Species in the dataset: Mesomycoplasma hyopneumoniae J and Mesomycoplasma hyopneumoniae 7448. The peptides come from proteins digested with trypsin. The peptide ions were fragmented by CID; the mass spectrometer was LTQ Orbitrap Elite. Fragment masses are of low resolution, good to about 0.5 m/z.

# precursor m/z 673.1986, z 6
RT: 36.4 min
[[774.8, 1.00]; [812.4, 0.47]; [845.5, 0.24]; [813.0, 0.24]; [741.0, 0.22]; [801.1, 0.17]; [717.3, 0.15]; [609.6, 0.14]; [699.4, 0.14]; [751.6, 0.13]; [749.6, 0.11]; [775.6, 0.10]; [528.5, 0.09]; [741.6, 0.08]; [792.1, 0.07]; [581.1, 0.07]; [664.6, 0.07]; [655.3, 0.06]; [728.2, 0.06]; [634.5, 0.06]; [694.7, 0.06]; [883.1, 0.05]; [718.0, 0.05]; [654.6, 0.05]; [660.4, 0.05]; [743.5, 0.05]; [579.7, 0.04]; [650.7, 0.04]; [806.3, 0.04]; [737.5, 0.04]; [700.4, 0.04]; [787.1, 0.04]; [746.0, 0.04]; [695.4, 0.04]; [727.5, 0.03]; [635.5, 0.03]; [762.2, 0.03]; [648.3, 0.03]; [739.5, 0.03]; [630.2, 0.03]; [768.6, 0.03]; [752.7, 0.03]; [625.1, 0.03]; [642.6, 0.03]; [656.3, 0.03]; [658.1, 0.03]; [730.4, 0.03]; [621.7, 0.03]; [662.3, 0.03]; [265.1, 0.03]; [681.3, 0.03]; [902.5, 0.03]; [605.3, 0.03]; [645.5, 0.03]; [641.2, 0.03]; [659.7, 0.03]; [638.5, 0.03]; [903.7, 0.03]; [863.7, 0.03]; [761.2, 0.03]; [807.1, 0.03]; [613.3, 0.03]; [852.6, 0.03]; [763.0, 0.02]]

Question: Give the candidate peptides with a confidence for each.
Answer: {"YEYKDLKDADFIVITAGRPQKPGETRLELVADNIR": 0.98}

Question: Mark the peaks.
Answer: b8^2 (528.5); b5 (699.4); b5 13C (700.4); y19^3 (717.3); y20^3 (741.0); b12^2 (751.6); y21^3 (774.8); b13^2 (801.1); b6 (812.4); y23^3 (845.5)

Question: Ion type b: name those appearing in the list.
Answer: b5, b6, b8, b12 and b13.

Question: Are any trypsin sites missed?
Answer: No cut occurred after K4, K7 and R26, so the count is 3.